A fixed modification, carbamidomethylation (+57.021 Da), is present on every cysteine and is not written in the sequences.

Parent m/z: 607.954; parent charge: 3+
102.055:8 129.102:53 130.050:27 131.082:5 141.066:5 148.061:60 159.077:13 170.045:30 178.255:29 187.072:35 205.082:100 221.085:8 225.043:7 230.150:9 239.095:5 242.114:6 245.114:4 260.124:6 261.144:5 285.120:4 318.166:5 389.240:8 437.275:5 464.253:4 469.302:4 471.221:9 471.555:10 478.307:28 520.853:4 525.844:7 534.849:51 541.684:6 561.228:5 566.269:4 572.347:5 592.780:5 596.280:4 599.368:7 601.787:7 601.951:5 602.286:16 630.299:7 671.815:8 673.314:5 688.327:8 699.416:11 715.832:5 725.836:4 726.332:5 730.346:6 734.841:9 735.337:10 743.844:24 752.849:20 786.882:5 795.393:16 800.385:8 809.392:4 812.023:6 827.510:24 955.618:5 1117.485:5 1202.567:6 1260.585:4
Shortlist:
* GTTKGNEKEDAAGTSGLGE, 99%
Mods: none | Calculated monoisotopic mass: 1820.8388 Da | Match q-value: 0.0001 | From protein: G patch domain-containing protein 4 (GPATCH4, Q5T3I0) | Residues: 258-276 | Protein's organism: Homo sapiens | Measured neutral mass: 1820.840 Da
Matched peaks:
102.055 8 immonium E
129.102 53 unknown
130.050 27 y1-H2O
131.082 5 a2
141.066 5 b2-H2O
148.061 60 y1
159.077 13 b2
170.045 30 unknown
178.255 29 unknown
187.072 35 y2-H2O
205.082 100 y2
221.085 8 unknown
225.043 7 unknown
230.150 9 int. TK
239.095 5 unknown
242.114 6 b3-H2O
245.114 4 unknown
260.124 6 b3
261.144 5 unknown
285.120 4 unknown
318.166 5 y3
389.240 8 unknown
437.275 5 unknown
464.253 4 unknown
469.302 4 unknown
471.221 9 unknown
471.555 10 unknown
478.307 28 unknown
520.853 4 unknown
525.844 7 unknown
534.849 51 unknown
541.684 6 unknown
561.228 5 unknown
566.269 4 b11++
572.347 5 unknown
592.780 5 b12-H2O++
596.280 4 unknown
599.368 7 unknown
601.787 7 b12++
601.951 5 prec-H2O+++
602.286 16 unknown
630.299 7 b13++
671.815 8 b14-H2O++
673.314 5 y8-H2O
688.327 8 b7
699.416 11 unknown
715.832 5 unknown
725.836 4 unknown
726.332 5 unknown
730.346 6 unknown
734.841 9 unknown
735.337 10 unknown
743.844 24 b16-H2O++
752.849 20 b16++
786.882 5 unknown
795.393 16 unknown
800.385 8 b17-H2O++
809.392 4 b17++
812.023 6 unknown
827.510 24 unknown
955.618 5 unknown
1117.485 5 unknown
1202.567 6 b12
1260.585 4 unknown

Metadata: The sample was taken from Homo sapiens. Experimental condition: material: cell lysate affinity pull-down; extract: anti-HA pull-down. Enzymatic digestion was performed using Glu-C. MS2 spectra: HCD, acquired on Orbitrap Fusion Lumos.